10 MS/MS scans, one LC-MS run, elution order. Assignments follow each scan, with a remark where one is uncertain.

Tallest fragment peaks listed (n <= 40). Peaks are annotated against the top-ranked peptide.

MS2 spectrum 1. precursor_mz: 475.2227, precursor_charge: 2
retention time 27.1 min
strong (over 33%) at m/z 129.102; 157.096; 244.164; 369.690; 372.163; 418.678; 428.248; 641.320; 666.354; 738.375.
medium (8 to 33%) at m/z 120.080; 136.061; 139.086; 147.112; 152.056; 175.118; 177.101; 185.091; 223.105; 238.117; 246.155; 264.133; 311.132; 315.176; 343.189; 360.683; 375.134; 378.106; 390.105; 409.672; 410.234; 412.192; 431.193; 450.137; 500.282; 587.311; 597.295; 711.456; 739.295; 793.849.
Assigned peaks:
129.102,y1-18
147.112,y1
244.164,y2
369.690,y8-98^2
409.672,y8-18^2
410.234,y4-18
418.678,y8^2
428.248,y4
641.320,y7-98
738.375,y8-98
739.295,y7
Top candidate: LPS[+79.9663]GSPSPK (0.50) or LPSGS[+79.9663]PSPK (0.45)
The site of the modification is ambiguous.

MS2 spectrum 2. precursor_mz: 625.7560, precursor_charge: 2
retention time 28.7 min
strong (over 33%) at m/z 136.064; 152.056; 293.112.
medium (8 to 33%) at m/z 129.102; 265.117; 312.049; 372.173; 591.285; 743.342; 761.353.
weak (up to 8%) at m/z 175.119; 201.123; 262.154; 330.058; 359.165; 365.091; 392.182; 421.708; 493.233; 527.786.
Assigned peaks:
175.119,y1
262.154,y2
265.117,a2
293.112,b2
392.182,b3
493.233,b4
591.285,y7
761.353,y9-98
Top candidate: YEVTS[+79.9663]GGGGTSR (0.65) or YEVT[+79.9663]SGGGGTSR (0.35)
The site of the modification is ambiguous.

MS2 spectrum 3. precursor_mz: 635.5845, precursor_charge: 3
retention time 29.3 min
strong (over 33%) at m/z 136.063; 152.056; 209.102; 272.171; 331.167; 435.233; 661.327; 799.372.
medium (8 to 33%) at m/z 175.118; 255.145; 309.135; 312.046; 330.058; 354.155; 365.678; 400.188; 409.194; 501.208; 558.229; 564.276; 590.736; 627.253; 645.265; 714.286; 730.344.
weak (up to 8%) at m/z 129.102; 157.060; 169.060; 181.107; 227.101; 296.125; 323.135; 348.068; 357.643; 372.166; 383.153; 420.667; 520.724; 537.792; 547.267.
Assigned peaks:
175.118,y1
181.107,a2
209.102,b2
227.101,int(PE)
255.145,y2-17
272.171,y2
323.135,b6^2
331.167,y5^2
354.155,b3-18
357.643,b7-18^2
365.678,y6-98^2
372.166,b3
409.194,y7-98^2
435.233,y3
501.208,b4
558.229,b5
564.276,y4
627.253,b6-18
645.265,b6
661.327,y5
714.286,b7-18
730.344,y6-98
Top candidate: HAYEGSSSGNSS[+79.9663]PEYPR (0.95)
Mods: phosphorylation on S12; Chemical formula: C76H110N23O33P; Calculated monoisotopic mass: 1903.7374 Da; Order not shown by the fragments: H1-A2, S7-S12

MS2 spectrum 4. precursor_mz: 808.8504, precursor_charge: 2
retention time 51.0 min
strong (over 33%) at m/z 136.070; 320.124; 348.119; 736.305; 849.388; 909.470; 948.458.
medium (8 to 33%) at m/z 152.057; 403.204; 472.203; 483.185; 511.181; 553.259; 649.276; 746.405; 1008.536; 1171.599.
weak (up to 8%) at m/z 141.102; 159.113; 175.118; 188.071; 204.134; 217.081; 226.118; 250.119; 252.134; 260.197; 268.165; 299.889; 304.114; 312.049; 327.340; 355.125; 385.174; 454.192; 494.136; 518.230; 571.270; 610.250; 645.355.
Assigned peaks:
260.197,y2
348.119,b3-98
511.181,b4-98
610.250,b5-98
645.355,y5
746.405,y6
909.470,y7
1008.536,y8
1171.599,y9
Top candidate: DS[+79.9663]YYVYTQQELK (0.99)
Mods: phosphorylation on S2; Chemical formula: C70H102N15O27P; Calculated monoisotopic mass: 1615.6807 Da; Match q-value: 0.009; Order not shown by the fragments: D1-Y3, Q8-E10, L11-K12

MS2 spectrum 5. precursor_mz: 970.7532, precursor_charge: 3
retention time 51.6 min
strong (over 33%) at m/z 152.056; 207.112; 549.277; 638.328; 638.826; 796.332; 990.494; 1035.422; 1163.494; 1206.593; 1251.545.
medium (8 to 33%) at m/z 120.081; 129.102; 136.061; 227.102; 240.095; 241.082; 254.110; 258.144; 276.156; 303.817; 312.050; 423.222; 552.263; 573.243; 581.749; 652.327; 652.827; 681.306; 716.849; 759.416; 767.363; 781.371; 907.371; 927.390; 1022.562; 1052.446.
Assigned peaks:
120.081,Imm-F
129.102,y1-18
207.112,a2
227.102,int(PE)
258.144,y2-18
276.156,y2
423.222,y3
549.277,b5
552.263,y4
581.749,y9-18^2
652.327,b13-98^2
681.306,y5
716.849,b14-98^2
759.416,b7
781.371,b15-98^2
796.332,y6
907.371,y7-17
990.494,b10
1035.422,y8-17
1052.446,y8
1163.494,y9-17
1206.593,b12-98
1251.545,y10
Top candidate: SFGTRPLSSGFS[+79.9663]PEEAQQQDEEFEK (0.95)
Mods: phosphorylation on S12; Chemical formula: C122H181N32O49P; Calculated monoisotopic mass: 2909.2393 Da; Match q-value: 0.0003; Order not shown by the fragments: S1-R5, P6-L7, S8-G10, F11-E15, A16-Q17, E24-K25

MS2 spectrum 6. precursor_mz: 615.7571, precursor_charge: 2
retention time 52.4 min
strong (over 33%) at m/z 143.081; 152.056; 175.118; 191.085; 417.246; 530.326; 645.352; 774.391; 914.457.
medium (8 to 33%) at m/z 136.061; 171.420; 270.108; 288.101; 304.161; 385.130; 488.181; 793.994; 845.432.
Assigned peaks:
175.118,y1
191.085,a2
288.101,b3-98
304.161,y2
417.246,y3
488.181,b5-98
530.326,y4
645.352,y5
774.391,y6
845.432,y7
914.457,y8-98
Top candidate: SMS[+79.9663]AEDLLER (0.95)
Mods: phosphorylation on S3; Chemical formula: C46H80N13O22PS; Calculated monoisotopic mass: 1229.4999 Da; Order not shown by the fragments: S1-S3

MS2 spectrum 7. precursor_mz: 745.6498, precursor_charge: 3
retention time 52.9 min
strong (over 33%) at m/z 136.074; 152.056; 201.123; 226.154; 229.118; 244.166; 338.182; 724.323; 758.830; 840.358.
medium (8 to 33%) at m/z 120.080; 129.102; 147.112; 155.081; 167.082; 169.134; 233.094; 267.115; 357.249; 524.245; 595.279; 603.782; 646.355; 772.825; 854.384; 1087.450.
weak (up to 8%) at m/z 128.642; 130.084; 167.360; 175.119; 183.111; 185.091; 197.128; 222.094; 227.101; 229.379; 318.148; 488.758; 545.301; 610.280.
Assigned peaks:
136.074,Imm-Y
155.081,b2
175.119,y1
226.154,a3
338.182,y2
524.245,y4
595.279,y5
610.280,b7-18
724.323,y6
854.384,b9
1087.450,y9-98
Top candidate: GPVSGTEPEPVYS[+79.9663]MEAADYR (0.85) or something unlisted (0.15)
Mods: phosphorylation on S13; Chemical formula: C93H140N23O37PS; Calculated monoisotopic mass: 2233.9239 Da; Order not shown by the fragments: G1-P2, V3-E9, P10-M14, A17-D18

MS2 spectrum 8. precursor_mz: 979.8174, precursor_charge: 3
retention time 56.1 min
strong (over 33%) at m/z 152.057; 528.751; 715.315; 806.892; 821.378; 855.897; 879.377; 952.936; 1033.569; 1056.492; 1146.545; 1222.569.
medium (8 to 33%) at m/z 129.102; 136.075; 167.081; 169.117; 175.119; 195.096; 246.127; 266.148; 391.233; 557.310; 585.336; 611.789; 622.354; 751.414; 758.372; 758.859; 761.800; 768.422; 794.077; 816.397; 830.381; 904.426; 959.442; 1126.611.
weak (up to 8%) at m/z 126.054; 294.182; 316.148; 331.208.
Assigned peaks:
175.119,y1
266.148,int(PPA)
294.182,int(PPV)
391.233,int(PPPV)
528.751,y9^2
557.310,b12-17^2
585.336,int(PPPPPV)
611.789,y11-98^2
715.315,y6
751.414,b16-17^2
758.372,y14-98^2
768.422,b8
806.892,y15-98^2
855.897,y15^2
904.426,y16^2
952.936,y17^2
959.442,y8
1033.569,b11
1056.492,y9
1222.569,y11-98
Top candidate: KLDPAVGSPPAPPPPPVPS[+79.9663]PPFPC[+57.0215]PADR (0.90)
Mods: phosphorylation on S19 and carbamidomethylation on C24; Chemical formula: C132H202N33O39PS; Calculated monoisotopic mass: 2936.4296 Da; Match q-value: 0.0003; Order not shown by the fragments: K1-S8, P9-A11, P14-S19, P21-F22, P23-D27

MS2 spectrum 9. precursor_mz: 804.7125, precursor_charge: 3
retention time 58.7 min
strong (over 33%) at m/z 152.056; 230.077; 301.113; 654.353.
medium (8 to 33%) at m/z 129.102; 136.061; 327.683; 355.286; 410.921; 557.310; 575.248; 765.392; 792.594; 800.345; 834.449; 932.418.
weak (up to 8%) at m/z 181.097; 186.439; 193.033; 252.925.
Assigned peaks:
230.077,b2
301.113,b3
327.683,y6^2
557.310,y5
575.248,int(PSFQD)
654.353,y6
834.449,y8-98
932.418,y8
Top candidate: DNAVPGAPSFQDPAIPT[+79.9663]PPPSTR (0.60) or something unlisted (0.40)

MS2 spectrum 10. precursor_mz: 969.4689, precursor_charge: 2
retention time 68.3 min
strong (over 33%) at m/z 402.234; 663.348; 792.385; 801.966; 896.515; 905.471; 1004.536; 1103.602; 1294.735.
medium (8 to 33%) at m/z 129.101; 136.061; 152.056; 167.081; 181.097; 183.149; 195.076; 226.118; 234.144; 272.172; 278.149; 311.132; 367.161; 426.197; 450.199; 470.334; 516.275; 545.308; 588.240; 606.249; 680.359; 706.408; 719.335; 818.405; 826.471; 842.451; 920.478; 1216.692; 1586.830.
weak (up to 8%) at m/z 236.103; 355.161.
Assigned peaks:
129.101,y1-18
234.144,y2
311.132,b4-98
367.161,int(PGPD)
402.234,y4
516.275,y5
663.348,y6
792.385,y7
842.451,y16^2
905.471,y8
920.478,prec-98^2
1004.536,y9
1103.602,y10
1216.692,y11
1586.830,y15
Top candidate: SS[+79.9663]PGPDTLVVLEFNPASK (0.70) or S[+79.9663]SPGPDTLVVLEFNPASK (0.25)
The site of the modification is ambiguous.

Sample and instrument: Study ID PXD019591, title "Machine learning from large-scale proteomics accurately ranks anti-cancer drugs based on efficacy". The sample was sourced from Homo sapiens. Proteomic and phosphoproteomic profiling of a panel of AML, esophageal and hepatocellular carcinoma cell lines, each grown in three independent cultures, to train a machine learning model that ranks anti-cancer drugs by efficacy. Runs are basal profiles without drug treatment. Sample conditions: material: cancer cell line. The digest was prepared with trypsin. Tandem mass spectra were obtained on Q Exactive Plus.